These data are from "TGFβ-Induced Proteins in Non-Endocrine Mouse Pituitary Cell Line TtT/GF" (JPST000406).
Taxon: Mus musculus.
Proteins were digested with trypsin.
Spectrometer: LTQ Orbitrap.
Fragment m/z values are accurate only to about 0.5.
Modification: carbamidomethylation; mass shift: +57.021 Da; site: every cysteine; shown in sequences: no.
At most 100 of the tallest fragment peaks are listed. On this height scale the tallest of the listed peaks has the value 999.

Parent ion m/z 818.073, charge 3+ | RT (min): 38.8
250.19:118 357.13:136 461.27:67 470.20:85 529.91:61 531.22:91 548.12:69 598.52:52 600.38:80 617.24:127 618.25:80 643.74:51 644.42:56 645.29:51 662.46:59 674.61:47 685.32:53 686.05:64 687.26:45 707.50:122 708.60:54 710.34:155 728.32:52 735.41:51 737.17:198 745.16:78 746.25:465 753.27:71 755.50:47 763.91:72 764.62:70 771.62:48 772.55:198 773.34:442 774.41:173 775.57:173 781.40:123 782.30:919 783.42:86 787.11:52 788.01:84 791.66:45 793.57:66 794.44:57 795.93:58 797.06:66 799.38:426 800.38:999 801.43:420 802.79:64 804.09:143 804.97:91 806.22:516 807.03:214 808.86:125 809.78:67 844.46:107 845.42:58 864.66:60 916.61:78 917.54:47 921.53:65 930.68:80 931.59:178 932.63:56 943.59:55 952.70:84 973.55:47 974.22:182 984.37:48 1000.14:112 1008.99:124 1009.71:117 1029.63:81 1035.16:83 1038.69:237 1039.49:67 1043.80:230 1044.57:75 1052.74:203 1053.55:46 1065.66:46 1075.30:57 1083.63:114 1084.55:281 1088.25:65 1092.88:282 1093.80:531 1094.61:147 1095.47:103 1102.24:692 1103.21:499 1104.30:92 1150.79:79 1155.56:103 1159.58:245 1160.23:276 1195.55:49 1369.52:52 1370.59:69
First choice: K[Label:13C(6)]LEESCSGSVSSTYSHSALSVPK[Label:13C(6)] (99%)
Chemical formula: C90[13C]12H166N28O39S
Calculated mass: 2451.1990 Da
Explained intensity: 24%
Cleavages seen: 15 of 22
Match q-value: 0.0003
Measured neutral mass: 2451.197 Da
Order taken from the database: L2-E3, S7-S9, T13-Y14, S17-A18, P22-K23
Identified fragments: 250.19 = y2, 598.52 = y11²⁺, 685.32 = y13²⁺, 707.50 = y7, 708.60 = y7 M+1, 753.27 = b6, 773.34 = y22³⁺, 844.46 = y8, 845.42 = y8 M+1, 930.68 = y18²⁺, 931.59 = y9, 932.63 = y9 M+1, 952.70 = b18²⁺, 974.22 = y19²⁺, 984.37 = b9, 1000.14 = b19-H2O²⁺, 1008.99 = b19²⁺, 1029.63 = y20-H2O²⁺, 1038.69 = y20²⁺, 1052.74 = b20²⁺, 1083.63 = b10, 1102.24 = b21²⁺, 1159.58 = y22²⁺, 1195.55 = y11